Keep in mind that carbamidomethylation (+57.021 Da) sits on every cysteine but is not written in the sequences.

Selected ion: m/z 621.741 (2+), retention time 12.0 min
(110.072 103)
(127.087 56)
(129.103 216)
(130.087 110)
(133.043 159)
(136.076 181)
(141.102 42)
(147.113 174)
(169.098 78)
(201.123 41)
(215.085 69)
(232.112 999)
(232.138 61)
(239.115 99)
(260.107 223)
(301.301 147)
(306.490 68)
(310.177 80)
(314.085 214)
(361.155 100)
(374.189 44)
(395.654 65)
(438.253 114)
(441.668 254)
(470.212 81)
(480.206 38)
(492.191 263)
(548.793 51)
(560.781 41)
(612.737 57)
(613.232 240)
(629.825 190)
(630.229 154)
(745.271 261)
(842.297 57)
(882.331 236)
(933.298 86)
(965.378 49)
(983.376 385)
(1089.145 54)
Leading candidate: CVTHDCCYK (prob. 0.99)
Mods: only the fixed ones | Monoisotopic mass: 1241.4627 Da | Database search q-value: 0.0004 | Protein's organism: Homo sapiens | Order not fixed by the main ion series: C1-V2, D5-C6
Fragment ions: immonium H = 110.07 | y1-H2O = 129.10 | y1-NH3 = 130.09 | a1 = 133.04 | immonium Y = 136.08 | y1 = 147.11 | internal VT = 201.12 | a2 = 232.11 | internal TH = 239.12 | b2 = 260.11 | y2 = 310.18 | b3 = 361.16 | y6²⁺ = 441.67 | y3 = 470.21 | b4-H2O = 480.21 | y7²⁺ = 492.19 | prec-H2O²⁺ = 612.74 | y5 = 745.27 | y6 = 882.33 | b7 = 933.30 | y7 = 983.38

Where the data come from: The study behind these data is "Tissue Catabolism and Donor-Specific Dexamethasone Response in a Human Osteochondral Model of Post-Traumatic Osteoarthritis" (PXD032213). Organism(s): Homo sapiens. Cleaved with trypsin. For these measurements the instrument was Q Exactive HF-X and fragmentation was done by HCD.